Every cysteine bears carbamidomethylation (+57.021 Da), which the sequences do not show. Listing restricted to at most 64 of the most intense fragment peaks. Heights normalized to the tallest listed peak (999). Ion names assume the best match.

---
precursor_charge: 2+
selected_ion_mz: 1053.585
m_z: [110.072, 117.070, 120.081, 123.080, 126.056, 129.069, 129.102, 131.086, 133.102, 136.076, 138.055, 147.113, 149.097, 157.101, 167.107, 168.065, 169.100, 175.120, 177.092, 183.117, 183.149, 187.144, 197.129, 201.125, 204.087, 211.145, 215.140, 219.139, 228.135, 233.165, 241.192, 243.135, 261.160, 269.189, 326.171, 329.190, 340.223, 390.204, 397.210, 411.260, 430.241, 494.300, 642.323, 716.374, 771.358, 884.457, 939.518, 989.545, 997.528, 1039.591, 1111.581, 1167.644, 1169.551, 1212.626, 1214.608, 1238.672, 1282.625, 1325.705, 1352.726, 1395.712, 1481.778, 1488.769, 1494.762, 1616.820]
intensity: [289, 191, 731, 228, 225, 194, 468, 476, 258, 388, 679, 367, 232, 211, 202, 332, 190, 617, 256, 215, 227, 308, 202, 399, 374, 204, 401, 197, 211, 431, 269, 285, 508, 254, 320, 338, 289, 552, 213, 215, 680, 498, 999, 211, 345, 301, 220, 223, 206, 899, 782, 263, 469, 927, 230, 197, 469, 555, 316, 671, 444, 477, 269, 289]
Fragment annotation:
y1	175.120
y6	716.374
y9	1039.591
y10	1167.644
y11	1238.672
y12	1352.726
y13	1481.778
b2	269.189
b3	340.223
b4	411.260
b9	939.518
b5-H2O	494.300
a2	241.192
Proposed peptide: (ac)-IIAATIENAQPILQIDNAR, probability 80%
Observed mass: 2105.155 Da

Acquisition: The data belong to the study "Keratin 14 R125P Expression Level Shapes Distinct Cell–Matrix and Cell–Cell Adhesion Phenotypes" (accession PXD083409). Species of origin: Homo sapiens. The peptides come from proteins digested with trypsin. The measurements were made on Q Exactive HF.